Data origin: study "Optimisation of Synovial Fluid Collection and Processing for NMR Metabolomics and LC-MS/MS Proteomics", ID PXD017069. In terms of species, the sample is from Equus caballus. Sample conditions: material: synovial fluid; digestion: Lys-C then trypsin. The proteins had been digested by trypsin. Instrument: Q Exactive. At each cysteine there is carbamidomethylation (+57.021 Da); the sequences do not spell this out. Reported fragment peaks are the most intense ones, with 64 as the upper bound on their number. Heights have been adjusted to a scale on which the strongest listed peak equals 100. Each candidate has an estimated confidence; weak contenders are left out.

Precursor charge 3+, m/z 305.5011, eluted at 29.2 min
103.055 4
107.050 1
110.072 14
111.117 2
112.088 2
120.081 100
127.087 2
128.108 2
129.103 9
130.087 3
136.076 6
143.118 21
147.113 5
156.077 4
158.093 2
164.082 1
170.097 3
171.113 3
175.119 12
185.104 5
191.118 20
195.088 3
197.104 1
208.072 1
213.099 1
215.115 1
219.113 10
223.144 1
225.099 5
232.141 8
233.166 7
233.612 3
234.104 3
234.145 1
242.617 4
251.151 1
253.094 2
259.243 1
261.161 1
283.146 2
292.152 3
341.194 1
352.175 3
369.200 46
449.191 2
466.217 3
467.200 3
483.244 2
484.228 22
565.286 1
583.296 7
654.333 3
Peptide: IFAVN[Deamidated]HGR
Certainty: 99%
Formula: C41H63N13O11
Calculated mass: 913.4770 Da
Error: +4.9 ppm
Bonds covered: 6 of 7
Protein match: Fibronectin (FN1, Q28377)
Residues: 977-984
Fragment ions:
ion	m/z
immonium F	120.081
y3	369.200
y4	484.228
int(AV-28)	143.118
int(FA-28)	191.118
immonium H	110.072
y1	175.119
int(FA)	219.113
y2	232.141
y5	583.296
a2	233.166
y3^2	185.104
int(N[Deamidated]H-28)	225.099
y4^2	242.617
y6	654.333
y4-18	466.217
y4-17	467.200
y3-17	352.175
int(HG)	195.088
y4-17^2	234.104
y5^2	292.152
int(AV)	171.113
y1-17	158.093
int(N[Deamidated]H)	253.094
immonium R-17	112.088
b2	261.161
y2-17	215.115